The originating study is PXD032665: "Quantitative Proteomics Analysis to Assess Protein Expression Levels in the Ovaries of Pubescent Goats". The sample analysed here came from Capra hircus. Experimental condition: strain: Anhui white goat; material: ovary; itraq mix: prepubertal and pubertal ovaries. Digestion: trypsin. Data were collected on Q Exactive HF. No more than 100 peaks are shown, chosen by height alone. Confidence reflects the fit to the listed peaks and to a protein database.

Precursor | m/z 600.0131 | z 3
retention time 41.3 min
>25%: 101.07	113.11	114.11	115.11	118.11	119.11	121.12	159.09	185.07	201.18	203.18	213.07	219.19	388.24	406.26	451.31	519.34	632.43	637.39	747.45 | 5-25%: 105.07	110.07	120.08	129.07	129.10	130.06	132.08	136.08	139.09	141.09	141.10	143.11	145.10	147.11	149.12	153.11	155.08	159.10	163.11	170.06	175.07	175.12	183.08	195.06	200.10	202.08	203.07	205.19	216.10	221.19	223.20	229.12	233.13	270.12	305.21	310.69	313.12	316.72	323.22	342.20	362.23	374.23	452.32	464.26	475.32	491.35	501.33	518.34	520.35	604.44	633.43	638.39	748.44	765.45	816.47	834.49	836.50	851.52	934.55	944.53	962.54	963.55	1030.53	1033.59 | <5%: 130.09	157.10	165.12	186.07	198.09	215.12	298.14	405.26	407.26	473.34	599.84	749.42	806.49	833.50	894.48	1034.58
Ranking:
1. [iTRAQ8plex]-TLLDSQAQWK[iTRAQ8plex]	very high
Mods: an iTRAQ 8-plex tag on the N-terminus and an iTRAQ 8-plex tag on K10 | Observed mass: 1797.017 Da
Fragment matches: [(101.07, "imm. Q"), (113.11, "reporter"), (114.11, "reporter"), (115.11, "reporter"), (118.11, "reporter"), (119.11, "reporter"), (121.12, "reporter"), (159.09, "imm. W"), (175.07, "internal DS-CO"), (198.09, "internal SQ-H2O"), (200.10, "internal QA"), (203.07, "internal DS"), (216.10, "internal SQ"), (229.12, "internal LD"), (310.69, "y2-NH3^2"), (342.20, "internal LLD"), (406.26, "b1"), (407.26, "b1 M+1"), (451.31, "y1"), (452.32, "y1 M+1"), (491.35, "a2"), (501.33, "b2-H2O"), (519.34, "b2"), (520.35, "b2 M+1"), (604.44, "a3"), (632.43, "b3"), (633.43, "b3 M+1"), (637.39, "y2"), (747.45, "b4"), (748.44, "y3-NH3"), (765.45, "y3"), (806.49, "a5"), (816.47, "b5-H2O"), (834.49, "b5"), (836.50, "y4"), (934.55, "a6"), (944.53, "b6-H2O"), (962.54, "b6"), (963.55, "b6 M+1"), (1033.59, "b7")]